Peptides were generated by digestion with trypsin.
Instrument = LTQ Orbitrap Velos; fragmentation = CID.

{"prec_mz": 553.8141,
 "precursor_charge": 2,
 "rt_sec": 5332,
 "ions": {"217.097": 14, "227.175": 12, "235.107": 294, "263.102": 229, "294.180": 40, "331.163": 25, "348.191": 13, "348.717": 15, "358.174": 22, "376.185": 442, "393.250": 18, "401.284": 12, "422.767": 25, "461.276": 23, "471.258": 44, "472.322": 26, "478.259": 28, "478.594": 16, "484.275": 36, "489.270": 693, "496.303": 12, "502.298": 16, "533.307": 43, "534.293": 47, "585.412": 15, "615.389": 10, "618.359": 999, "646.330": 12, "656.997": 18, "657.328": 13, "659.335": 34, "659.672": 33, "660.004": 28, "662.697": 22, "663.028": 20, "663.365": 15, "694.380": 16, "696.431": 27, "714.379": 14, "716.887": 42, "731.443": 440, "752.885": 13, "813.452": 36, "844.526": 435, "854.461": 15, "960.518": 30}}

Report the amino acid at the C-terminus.
K = lysine.

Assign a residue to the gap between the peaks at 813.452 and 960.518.
The gap is 147.066, which matches phenylalanine (F), residue mass 147.068.

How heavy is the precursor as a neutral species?
In daltons, 1105.614, from (m/z − 1.00728) × 2.

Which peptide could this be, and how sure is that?
DFLLPQVFK, probability 0.99

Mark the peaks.
227.175 -> int LL; 235.107 -> a2; 263.102 -> b2; 294.180 -> y2; 348.191 -> a3; 358.174 -> b3-18; 376.185 -> b3; 393.250 -> y3; 422.767 -> y7(2+); 461.276 -> a4; 471.258 -> b4-18; 489.270 -> b4; 496.303 -> y8(2+); 618.359 -> y5; 714.379 -> b6; 731.443 -> y6; 813.452 -> b7; 844.526 -> y7; 960.518 -> b8

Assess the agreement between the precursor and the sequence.
The error is -3.2 ppm, given a calculated m/z of 553.8159.